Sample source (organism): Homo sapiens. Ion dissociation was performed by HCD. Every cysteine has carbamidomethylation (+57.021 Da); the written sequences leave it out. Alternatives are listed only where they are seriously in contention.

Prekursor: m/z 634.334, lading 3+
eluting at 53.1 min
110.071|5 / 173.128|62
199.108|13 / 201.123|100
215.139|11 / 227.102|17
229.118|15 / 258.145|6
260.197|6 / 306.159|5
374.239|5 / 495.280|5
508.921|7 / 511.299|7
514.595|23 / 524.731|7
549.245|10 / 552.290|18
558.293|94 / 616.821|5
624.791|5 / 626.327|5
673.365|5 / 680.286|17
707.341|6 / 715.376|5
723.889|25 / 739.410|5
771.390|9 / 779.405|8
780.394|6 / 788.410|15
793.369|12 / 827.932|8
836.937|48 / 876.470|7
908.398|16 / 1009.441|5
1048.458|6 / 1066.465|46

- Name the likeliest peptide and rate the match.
  DLPETLNELHLDHNKI (high)

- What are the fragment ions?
    260.20 y2
  374.24 y3
  511.30 y4
  626.33 y5
  739.41 y6
  876.47 y7
  495.28 y8²⁺
  616.82 y10²⁺
  673.37 y11²⁺
  723.89 y12²⁺
  788.41 y13²⁺
  836.94 y14²⁺
  558.29 y14³⁺
  229.12 b2
  715.38 y12-NH3²⁺
  779.41 y13-H2O²⁺
  827.93 y14-H2O²⁺
  201.12 a2
  199.11 int. PE-CO
  215.14 int. TL
  227.10 int. PE
  110.07 immonium H